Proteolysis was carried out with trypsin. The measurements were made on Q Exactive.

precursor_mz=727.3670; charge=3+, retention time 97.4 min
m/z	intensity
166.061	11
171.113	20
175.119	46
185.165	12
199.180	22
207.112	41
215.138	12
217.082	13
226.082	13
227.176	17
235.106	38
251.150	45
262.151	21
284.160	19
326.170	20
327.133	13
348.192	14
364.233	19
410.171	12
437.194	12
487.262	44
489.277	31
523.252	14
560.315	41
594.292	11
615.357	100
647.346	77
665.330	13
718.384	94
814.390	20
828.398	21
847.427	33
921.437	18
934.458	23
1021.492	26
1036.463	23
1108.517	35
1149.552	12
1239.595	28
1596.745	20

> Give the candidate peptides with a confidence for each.
  YALATYYLLSSSEASANLSR, firm, 99%

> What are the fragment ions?
718.38 [y7] | 647.35 [y6] | 175.12 [y1] | 207.11 [a2] | 560.32 [y5] | 235.11 [b2] | 1108.52 [y11] | 847.43 [y8] | 489.28 [y4] | 1021.49 [y10] | 934.46 [y9] | 199.18 [internal-LL-CO] | 828.40 [b7-H2O] | 262.15 [y2] | 227.18 [internal-LL] | 348.19 [b3] | 665.33 [b6-H2O] | 327.13 [internal-YY] | 217.08 [internal-SE]